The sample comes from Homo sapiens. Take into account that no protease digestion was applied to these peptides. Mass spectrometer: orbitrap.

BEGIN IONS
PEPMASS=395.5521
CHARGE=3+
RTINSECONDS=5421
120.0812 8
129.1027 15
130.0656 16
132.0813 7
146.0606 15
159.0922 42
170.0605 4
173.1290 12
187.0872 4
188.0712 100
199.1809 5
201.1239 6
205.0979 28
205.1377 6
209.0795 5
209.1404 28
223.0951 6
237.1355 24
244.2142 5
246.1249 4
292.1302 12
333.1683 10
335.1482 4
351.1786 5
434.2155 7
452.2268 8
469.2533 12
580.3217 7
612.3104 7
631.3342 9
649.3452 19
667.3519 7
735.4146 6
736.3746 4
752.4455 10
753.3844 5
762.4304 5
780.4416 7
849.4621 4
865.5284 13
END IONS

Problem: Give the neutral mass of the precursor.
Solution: The calculation (m/z − 1.00728) × 3 returns 1183.634 Da.

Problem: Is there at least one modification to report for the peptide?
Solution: None to report.

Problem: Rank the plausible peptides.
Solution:
- HVNTKSLISW [0.99]

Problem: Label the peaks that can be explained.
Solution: 159.0922: Imm-W | 205.0979: y1 | 209.1404: a2 | 237.1355: b2 | 649.3452: b6-18 | 173.1290: SL-28 internal | 292.1302: y2 | 752.4455: a7 | 333.1683: b3-18 | 452.2268: b4 | 780.4416: b7 | 667.3519: b6 | 580.3217: b5 | 434.2155: b4-18 | 201.1239: SL internal | 762.4304: b7-18 | 351.1786: b3 | 187.0872: y1-18

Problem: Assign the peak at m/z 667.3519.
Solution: m/z 667.3519 represents b6, namely the first 6 residues (HVNTKS), charge 1+.